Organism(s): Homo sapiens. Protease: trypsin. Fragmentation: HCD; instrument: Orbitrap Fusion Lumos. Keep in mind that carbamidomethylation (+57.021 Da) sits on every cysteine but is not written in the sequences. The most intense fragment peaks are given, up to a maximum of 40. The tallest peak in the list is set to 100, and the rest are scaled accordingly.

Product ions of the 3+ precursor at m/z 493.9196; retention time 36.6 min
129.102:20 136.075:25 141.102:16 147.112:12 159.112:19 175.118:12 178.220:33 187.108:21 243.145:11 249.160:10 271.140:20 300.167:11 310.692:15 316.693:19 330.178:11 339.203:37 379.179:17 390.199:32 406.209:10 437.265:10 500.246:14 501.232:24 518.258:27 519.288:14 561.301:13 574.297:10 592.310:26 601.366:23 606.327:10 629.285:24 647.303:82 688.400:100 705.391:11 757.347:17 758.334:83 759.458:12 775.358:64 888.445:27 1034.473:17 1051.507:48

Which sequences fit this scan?
VSK(gg)YIQEQNEK, 0.99

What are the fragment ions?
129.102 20 y1-18
136.075 25 Y immonium
141.102 16 unassigned
147.112 12 y1
159.112 19 a2
175.118 12 unassigned
178.220 33 unassigned
187.108 21 b2
243.145 11 unassigned
249.160 10 unassigned
271.140 20 unassigned
300.167 11 unassigned
310.692 15 unassigned
316.693 19 unassigned
330.178 11 internal SK(gg)
339.203 37 unassigned
379.179 17 y6-18^2+
390.199 32 y3
406.209 10 internal K(gg)Y
437.265 10 unassigned
500.246 14 y4-18
501.232 24 y4-17
518.258 27 y4
519.288 14 unassigned
561.301 13 unassigned
574.297 10 b4-18
592.310 26 b4
601.366 23 unassigned
606.327 10 internal SK(gg)YI
629.285 24 y5-18
647.303 82 y5
688.400 100 unassigned
705.391 11 b5
757.347 17 y6-18
758.334 83 y6-17
759.458 12 unassigned
775.358 64 y6
888.445 27 y7
1034.473 17 y8-17
1051.507 48 y8